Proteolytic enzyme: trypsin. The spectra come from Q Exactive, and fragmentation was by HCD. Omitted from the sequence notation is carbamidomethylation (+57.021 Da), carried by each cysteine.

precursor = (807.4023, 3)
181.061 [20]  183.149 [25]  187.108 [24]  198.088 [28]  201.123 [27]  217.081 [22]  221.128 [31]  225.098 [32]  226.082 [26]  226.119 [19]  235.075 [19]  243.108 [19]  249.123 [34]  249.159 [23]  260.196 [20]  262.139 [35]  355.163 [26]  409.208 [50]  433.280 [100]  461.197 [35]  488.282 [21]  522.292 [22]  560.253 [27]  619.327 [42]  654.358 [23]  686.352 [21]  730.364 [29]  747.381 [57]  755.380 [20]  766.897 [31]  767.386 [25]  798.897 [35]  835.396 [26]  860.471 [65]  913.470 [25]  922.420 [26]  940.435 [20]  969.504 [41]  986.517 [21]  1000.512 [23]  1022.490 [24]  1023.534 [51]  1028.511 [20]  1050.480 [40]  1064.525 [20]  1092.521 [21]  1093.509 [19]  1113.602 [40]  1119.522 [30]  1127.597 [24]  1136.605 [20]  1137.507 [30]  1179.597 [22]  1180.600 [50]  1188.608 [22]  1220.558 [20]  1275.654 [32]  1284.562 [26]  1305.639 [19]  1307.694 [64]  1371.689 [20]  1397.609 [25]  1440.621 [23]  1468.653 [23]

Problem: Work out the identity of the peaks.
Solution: 260.196 is y2 +LK; 488.282 is y4 +NN; 619.327 is y5 +M; 747.381 is y6 +Q; 860.471 is y7 +L; 1023.534 is y8 +Y; 1136.605 is y9 +L; 249.123 is b2 +FT; 835.396 is b7; 922.420 is b8 +S; 1050.480 is b9 +Q; 1137.507 is b10 +S; 1284.562 is b11 +M[Oxidation]; 1397.609 is b12 +L; 730.364 is y6-NH3; 1119.522 is b10-H2O; 560.253 is b10-H2O²⁺; 1220.558 is b11-CH4SO; 221.128 is a2; 1022.490 is a9

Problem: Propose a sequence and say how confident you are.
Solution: FTISRDDSQSM[Oxidation]LYLQMNNLK (prob. 90%)

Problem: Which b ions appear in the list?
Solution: b2, b7, b8, b9, b10, b11 and b12.